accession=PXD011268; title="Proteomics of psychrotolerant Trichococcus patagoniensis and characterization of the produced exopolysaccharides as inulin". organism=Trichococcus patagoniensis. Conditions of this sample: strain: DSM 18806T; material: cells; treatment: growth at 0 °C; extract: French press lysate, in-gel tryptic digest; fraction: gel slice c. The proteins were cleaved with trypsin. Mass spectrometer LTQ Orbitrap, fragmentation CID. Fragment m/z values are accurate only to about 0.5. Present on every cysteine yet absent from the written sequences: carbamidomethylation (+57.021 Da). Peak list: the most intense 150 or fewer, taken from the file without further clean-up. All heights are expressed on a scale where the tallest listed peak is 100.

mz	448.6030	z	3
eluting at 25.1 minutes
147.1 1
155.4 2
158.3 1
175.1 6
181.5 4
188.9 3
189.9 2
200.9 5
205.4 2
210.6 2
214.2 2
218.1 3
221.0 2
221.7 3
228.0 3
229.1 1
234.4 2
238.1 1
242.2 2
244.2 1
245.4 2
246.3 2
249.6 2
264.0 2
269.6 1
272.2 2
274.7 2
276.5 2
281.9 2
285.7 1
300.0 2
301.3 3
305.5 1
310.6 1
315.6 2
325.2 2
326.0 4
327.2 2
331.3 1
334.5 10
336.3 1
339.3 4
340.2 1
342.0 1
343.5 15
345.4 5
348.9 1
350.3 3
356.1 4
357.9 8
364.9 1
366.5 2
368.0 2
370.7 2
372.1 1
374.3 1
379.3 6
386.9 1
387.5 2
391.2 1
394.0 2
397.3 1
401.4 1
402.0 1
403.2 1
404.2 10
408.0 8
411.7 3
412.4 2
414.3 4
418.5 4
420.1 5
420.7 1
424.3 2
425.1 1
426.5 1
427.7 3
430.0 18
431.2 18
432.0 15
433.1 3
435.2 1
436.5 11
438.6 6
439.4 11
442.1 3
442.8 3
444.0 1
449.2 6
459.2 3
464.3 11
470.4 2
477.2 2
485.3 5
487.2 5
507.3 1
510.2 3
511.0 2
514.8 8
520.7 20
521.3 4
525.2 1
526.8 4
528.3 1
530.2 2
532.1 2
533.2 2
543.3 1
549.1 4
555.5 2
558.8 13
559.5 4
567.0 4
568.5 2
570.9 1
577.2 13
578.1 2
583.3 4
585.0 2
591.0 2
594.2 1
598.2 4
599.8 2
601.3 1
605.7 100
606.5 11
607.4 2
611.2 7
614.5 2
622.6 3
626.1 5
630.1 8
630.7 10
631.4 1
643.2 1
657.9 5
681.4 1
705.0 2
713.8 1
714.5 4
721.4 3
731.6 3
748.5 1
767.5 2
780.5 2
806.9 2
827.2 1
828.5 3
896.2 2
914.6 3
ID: VQKASSIAEVLAK
Confidence: confident
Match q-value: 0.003 | Protein match: D-3-phosphoglycerate dehydrogenase (C8U37_105167, A0A2T5IN82) | Location: 179-191 | Taxon: Trichococcus patagoniensis | Residues the ladder does not order: V1-Q2, K3-I7, A8-E9, V10-K13
Fragment assignments:
* 357.9 = b7++
* 558.8 = y11++
* 714.5 = b7
* 914.6 = b9